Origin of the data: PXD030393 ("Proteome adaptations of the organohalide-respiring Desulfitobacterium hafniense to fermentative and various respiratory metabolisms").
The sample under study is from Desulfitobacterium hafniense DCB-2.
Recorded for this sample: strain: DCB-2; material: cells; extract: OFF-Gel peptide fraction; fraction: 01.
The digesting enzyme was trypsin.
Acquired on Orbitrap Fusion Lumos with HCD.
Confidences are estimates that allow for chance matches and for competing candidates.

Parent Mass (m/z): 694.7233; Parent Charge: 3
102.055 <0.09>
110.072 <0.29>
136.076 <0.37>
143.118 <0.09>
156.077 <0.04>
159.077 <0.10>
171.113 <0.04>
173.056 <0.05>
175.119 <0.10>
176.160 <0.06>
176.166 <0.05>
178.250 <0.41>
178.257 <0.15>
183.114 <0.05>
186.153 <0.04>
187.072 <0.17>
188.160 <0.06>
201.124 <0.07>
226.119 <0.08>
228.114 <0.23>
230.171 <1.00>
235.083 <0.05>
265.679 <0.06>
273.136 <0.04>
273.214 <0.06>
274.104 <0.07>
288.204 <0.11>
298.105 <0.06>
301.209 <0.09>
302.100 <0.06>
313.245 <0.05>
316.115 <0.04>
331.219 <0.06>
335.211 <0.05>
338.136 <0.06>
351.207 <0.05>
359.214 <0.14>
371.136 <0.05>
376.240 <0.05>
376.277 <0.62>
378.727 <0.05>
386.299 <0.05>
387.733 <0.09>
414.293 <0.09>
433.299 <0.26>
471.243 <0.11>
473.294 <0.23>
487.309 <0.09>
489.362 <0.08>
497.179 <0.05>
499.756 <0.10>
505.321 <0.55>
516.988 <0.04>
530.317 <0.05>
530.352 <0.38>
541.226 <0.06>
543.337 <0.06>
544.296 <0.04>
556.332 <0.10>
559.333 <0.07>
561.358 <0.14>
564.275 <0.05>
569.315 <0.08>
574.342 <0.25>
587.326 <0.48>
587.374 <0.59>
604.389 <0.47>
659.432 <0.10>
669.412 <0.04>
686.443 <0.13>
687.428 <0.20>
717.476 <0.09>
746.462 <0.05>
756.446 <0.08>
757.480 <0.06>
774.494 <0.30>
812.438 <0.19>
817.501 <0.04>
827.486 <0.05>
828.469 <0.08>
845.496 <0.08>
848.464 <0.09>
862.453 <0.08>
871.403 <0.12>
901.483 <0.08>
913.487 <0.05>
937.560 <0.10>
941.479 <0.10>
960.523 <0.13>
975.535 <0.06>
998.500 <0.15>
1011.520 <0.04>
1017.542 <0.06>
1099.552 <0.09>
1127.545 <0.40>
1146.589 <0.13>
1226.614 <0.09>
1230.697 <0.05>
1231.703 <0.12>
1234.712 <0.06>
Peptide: (+229.16)-EK(+100.02)PQEGEVVAVGPGK(+229.16)
Confidence: fairly confident, 90%
Other candidates: none found
Mods: a TMT 6/10/11-plex tag on the N-terminus, succinylation on K2 and a TMT 6/10/11-plex tag on K15
Chemical formula: C86[13C]8H154N20[15N]2O30
Error: +3.4 ppm
Source protein: Co-chaperonin GroES (groES, B8FNT6)
Observed mass: 2081.148 Da
Ions assigned: imm. E 102.055, intact tag 230.171, y3++ 265.679, int(EGE-H2O) 298.105, int(EGE) 316.115, a1 331.219, y5-NH3++ 335.211, b1 359.214, y1 376.277, y2 433.299, b5++ 471.243, b6++ 499.756, y3 530.352, int(PQEGE) 541.226, a2 559.333, b7++ 564.275, b2-H2O 569.315, b2 587.326, y4 587.374, y5-NH3 669.412, y5 686.443, y6 757.480, b4 812.438, a5 913.487, b5 941.479, b6 998.500, a7 1099.552, b7 1127.545, b8 1226.614